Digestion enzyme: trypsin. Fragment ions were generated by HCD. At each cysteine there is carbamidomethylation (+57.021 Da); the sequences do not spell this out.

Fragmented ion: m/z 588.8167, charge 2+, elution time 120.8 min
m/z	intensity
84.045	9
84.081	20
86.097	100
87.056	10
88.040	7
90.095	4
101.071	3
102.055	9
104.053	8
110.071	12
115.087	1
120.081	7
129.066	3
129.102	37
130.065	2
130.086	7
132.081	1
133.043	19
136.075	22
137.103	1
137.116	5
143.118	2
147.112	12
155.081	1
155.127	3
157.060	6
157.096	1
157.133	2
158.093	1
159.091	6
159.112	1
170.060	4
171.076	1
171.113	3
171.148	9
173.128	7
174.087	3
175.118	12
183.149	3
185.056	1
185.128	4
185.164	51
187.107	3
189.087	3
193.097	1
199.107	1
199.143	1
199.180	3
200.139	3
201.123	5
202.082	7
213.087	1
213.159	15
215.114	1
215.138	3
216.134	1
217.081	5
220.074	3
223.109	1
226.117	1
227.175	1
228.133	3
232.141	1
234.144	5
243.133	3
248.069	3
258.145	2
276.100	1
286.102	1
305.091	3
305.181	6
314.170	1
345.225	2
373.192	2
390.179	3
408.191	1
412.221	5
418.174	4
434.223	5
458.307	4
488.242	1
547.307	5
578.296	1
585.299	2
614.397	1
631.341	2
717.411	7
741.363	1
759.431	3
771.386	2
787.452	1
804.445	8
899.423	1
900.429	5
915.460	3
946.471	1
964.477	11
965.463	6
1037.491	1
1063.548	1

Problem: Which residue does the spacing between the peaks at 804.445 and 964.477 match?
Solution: Between the peaks lies a gap of 160.032, matching cysteine (C) with carbamidomethylation, for which the residue mass is 160.031.

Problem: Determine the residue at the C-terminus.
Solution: K (lysine).

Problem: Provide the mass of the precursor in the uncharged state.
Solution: By the relation M = (m/z − 1.00728) × 2, M is 1175.619 Da.

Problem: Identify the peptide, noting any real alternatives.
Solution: LVCSGLLQ[Deamidated]ASK (confidence 0.99)

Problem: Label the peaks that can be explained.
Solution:
- imm L/I, 86.10
- a2, 185.16
- y1-H2O, 129.10
- imm K-NH3, 84.08
- imm C(cam), 133.04
- b2, 213.16
- y1, 147.11
- y9, 964.48
- y8, 804.45
- y1-NH3, 130.09
- y7, 717.41
- y3, 305.18
- y5, 547.31
- y4, 434.22
- y2, 234.14
- internal CSGL, 418.17
- internal CSG, 305.09
- internal SGL, 258.15
- b3, 373.19
- y2-H2O, 216.13
- y9-H2O, 946.47
- internal LQ[Deamidated]A, 314.17
- y10, 1063.55

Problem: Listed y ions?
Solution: y1, y2, y3, y4, y5, y7, y8, y9 and y10.

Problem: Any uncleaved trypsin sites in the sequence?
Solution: No missed sites.

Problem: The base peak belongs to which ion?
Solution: The peak at m/z 86.097 belongs to imm L/I, i.e. the immonium ion of leucine or isoleucine.